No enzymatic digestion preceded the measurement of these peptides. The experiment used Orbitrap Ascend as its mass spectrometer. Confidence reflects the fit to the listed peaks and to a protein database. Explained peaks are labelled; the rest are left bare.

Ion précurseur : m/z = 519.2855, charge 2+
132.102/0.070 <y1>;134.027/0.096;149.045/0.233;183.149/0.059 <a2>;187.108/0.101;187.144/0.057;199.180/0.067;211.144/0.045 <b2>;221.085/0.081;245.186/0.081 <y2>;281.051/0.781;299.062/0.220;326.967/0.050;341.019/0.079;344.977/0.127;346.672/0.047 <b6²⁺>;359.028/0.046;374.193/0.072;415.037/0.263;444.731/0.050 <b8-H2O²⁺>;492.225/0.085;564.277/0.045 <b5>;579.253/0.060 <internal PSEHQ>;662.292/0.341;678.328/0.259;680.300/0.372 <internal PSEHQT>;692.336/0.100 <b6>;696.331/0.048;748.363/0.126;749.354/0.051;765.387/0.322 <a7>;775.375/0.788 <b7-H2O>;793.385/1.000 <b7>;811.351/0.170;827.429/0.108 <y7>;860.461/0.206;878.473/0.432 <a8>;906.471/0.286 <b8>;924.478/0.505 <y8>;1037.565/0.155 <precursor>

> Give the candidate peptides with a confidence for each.
LPSEHQTIL 99%

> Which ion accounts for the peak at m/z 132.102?
The peak at m/z 132.102 is assigned to y1, which represents the last residue (L), charge 1+.

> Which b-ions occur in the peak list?
b2, b5, b6, b7 and b8.

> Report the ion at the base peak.
The ion at m/z 793.385 is b7, corresponding to the first 7 residues (LPSEHQT), charge 1+.